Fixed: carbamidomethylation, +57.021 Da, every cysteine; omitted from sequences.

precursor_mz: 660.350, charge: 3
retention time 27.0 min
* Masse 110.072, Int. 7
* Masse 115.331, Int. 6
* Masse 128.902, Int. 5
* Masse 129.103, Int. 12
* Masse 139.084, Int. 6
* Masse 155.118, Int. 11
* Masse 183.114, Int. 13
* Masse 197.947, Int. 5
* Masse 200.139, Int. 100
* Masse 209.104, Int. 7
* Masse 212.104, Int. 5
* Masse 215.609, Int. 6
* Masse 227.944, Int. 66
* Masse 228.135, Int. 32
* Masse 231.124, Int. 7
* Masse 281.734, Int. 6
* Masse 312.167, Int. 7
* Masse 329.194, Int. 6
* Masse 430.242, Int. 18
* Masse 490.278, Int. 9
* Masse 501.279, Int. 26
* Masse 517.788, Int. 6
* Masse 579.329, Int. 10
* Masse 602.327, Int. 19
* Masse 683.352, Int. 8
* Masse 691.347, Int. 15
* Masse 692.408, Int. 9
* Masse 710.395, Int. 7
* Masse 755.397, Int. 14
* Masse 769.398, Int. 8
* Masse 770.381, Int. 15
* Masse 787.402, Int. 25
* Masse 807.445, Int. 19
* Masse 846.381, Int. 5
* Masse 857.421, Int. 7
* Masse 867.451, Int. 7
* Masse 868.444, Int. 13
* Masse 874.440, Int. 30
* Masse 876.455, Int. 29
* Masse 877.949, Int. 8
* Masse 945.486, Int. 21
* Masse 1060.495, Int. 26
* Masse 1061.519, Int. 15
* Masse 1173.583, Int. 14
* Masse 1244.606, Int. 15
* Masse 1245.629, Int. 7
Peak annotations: 110.072 -> imm(H), 200.139 -> a2, 209.104 -> HA internal, 228.135 -> b2, 312.167 -> y3-NH3, 329.194 -> y3, 430.242 -> y4, 501.279 -> y5, 517.788 -> b9(2+), 602.327 -> y6, 691.347 -> y14(2+), 755.397 -> y15(2+), 769.398 -> y8-H2O, 770.381 -> y8-NH3, 787.402 -> y8, 857.421 -> y9-NH3, 867.451 -> y17-H2O(2+), 874.440 -> y9, 876.455 -> y17(2+), 945.486 -> y10, 1060.495 -> y11, 1173.583 -> y12, 1244.606 -> y13
What it could be:
#1 NILEKHALDASQGTATGPR (very strong, 99%)
Elemental formula: C83H139N27O29; Calculated mass: 1978.0232 Da; Intensity explained: 64%; Bond coverage: 13 of 18; Residues whose order the peaks leave open: N1-I2, L3-E4, Q12-G13, G17-R19

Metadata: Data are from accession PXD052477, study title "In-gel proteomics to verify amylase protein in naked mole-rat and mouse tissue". Species in the dataset: Mus musculus and Heterocephalus glaber. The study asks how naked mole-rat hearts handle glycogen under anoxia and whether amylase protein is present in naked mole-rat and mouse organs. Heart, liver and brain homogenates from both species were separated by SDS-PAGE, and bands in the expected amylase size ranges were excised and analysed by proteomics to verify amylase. Recorded for this sample: extract: in-gel tryptic digest. The enzyme used for digestion was trypsin. Fragmentation was carried out by HCD, with Orbitrap Exploris 480 as the instrument.